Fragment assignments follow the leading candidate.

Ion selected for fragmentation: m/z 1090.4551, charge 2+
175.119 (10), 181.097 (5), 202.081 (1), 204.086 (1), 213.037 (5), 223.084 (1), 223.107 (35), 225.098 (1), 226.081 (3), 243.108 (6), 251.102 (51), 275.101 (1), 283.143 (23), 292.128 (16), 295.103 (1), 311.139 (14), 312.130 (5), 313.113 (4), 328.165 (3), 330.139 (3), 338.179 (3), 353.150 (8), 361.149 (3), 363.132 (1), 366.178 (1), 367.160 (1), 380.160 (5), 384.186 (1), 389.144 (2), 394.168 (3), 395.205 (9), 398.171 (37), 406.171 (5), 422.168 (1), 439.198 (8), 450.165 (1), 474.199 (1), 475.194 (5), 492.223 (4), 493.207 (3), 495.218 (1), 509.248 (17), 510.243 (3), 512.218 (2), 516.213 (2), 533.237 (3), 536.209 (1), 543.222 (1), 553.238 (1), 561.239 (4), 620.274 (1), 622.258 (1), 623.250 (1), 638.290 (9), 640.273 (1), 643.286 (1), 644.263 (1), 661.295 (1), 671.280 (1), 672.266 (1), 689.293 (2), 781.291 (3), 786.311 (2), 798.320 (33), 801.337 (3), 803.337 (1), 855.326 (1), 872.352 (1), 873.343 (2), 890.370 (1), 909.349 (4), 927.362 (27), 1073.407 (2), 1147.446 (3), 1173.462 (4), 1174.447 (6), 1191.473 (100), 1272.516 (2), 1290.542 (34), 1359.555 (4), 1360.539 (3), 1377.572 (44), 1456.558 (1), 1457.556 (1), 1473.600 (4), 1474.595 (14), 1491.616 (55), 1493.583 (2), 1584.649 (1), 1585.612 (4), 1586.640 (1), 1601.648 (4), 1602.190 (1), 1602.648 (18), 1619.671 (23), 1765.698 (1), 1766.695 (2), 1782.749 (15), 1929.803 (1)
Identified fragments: 175.119 = y(1), 338.179 = y(2), 395.205 = y(3), 509.248 = y(4), 638.290 = y(5), 798.320 = y(6), 927.362 = y(7), 1191.473 = y(9), 1290.542 = y(10), 1377.572 = y(11), 1491.616 = y(12), 1619.671 = y(13), 1782.749 = y(14), 1929.803 = y(15), 251.102 = b(2), 398.171 = b(3), 561.239 = b(4), 689.293 = b(5), 803.337 = b(6), 890.370 = b(7), 492.223 = y(4)-NH3, 620.274 = y(5)-H2O, 781.291 = y(6)-NH3, 909.349 = y(7)-H2O, 1073.407 = y(8)-NH3, 1173.462 = y(9)-H2O, 1174.447 = y(9)-NH3, 1359.555 = y(11)-H2O, 1360.539 = y(11)-NH3, 1473.600 = y(12)-H2O, 1474.595 = y(12)-NH3, 1602.648 = y(13)-NH3, 801.337 = y(13)-H2O++, 1765.698 = y(14)-NH3, 380.160 = b(3)-H2O, 543.222 = b(4)-H2O, 671.280 = b(5)-H2O, 672.266 = b(5)-NH3, 786.311 = b(6)-NH3, 872.352 = b(7)-H2O, 873.343 = b(7)-NH3, 223.107 = a(2), 533.237 = a(4), 661.295 = a(5), 202.081 = internal NS, 243.108 = internal QN, 283.143 = internal YF-CO, 292.128 = internal YQ, 311.139 = internal YF, 312.130 = internal QNS-H2O, 330.139 = internal QNS, 406.171 = internal YQN, 439.198 = internal FYQ, 474.199 = internal YFY, 493.207 = internal YQNS, 553.238 = internal FYQN, 1766.695 = y(14)-NH3 iso1
What it could be:
1) SYFYQNSVTYEC(+57.02)ENGYR, 99%
Modified residues: carbamidomethylation on C12
Elemental formula: C96H130N24O33S
Precursor mass error: +0.2 ppm
Explained intensity: 88%
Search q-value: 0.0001
Protein: Sushi, von Willebrand factor type A, EGF and pentraxin domain-containing protein 1 (DPMN_082738, A0A9D3Y9T2)
Protein positions: 2037-2053
Organism: Dreissena polymorpha
Measured neutral mass: 2178.896 Da
Residues whose order the peaks leave open: S1-Y2, T9-Y10

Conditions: The sample derives from Dreissena polymorpha. Protease used: trypsin. Analysis was carried out on Q Exactive HF.